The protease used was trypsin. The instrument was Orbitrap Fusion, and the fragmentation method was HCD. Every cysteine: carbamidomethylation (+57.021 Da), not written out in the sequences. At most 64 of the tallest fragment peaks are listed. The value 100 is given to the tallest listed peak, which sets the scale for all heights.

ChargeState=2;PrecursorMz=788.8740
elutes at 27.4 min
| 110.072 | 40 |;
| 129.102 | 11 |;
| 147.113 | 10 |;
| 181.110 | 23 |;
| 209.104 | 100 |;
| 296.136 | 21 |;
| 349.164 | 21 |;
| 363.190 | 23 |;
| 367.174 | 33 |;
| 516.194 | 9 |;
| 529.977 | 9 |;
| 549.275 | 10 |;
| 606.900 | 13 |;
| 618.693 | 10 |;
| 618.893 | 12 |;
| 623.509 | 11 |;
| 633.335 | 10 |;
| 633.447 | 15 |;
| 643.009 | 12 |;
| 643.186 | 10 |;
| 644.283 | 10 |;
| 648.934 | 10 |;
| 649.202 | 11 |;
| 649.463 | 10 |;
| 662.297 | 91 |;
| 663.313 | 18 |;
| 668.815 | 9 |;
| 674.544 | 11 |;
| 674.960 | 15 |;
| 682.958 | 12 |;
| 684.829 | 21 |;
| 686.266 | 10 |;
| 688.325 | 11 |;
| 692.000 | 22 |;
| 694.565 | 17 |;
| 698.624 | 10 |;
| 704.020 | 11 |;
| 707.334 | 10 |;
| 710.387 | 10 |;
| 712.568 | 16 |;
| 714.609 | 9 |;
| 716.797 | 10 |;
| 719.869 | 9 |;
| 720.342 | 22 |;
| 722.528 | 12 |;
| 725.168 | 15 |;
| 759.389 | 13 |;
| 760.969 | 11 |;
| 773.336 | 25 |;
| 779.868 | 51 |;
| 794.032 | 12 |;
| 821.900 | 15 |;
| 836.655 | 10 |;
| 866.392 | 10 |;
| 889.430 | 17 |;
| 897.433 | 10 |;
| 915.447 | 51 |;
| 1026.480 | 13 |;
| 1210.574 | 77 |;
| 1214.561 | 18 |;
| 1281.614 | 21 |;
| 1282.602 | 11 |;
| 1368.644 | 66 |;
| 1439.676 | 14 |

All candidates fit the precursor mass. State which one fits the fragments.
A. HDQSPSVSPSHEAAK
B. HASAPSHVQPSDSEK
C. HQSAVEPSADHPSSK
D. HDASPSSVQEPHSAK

HASAPSHVQPSDSEK, candidate B. Matched fragment ions of the b and y series: 3 for A, 17 for B, 3 for C and 3 for D.

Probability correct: 99%
Interpreted peaks: [(110.07, "Imm-H"), (129.10, "y(1)-H2O"), (147.11, "y(1)"), (181.11, "a(2)"), (209.10, "b(2)"), (296.14, "b(3)"), (349.16, "b(4)-H2O"), (363.19, "y(3)"), (367.17, "b(4)"), (516.19, "int PSDSE"), (662.30, "y(6)"), (684.83, "y(13)(2+)"), (688.33, "b(7)"), (720.34, "y(14)(2+)"), (773.34, "y(7)-NH3"), (779.87, "precursor-H2O(2+)"), (889.43, "y(8)"), (897.43, "b(9)-H2O"), (915.45, "b(9)"), (1026.48, "y(9)"), (1210.57, "y(11)"), (1214.56, "b(12)"), (1281.61, "y(12)"), (1368.64, "y(13)"), (1439.68, "y(14)")]